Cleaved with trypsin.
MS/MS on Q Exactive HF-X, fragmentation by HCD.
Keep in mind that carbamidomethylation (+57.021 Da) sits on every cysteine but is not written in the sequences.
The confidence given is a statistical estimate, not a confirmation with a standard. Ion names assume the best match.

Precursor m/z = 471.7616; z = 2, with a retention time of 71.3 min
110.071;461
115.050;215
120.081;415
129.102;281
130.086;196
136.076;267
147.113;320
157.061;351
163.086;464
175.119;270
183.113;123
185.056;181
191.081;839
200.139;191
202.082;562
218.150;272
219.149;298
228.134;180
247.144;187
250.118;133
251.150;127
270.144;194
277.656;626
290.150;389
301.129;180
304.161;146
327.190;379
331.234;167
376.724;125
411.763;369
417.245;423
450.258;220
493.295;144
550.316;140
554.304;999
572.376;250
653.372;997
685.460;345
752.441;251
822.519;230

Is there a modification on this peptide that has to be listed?
Yes: carbamylation on the N-terminus.

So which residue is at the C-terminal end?
R = arginine.

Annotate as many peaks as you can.
* 175.119 = y1 +R
* 304.161 = y2 +E
* 417.245 = y3 +I
* 554.304 = y4 +H
* 277.656 = y4(2+)
* 653.372 = y5 +V
* 327.190 = y5(2+)
* 752.441 = y6 +V
* 376.724 = y6(2+)
* 191.081 = b1 +[Carbamyl]-F
* 290.150 = b2 +V
* 163.086 = a1
* 251.150 = internal HI
* 110.071 = immonium H
* 120.081 = immonium F

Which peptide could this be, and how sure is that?
1. [Carbamyl]-FVVHIER (90%)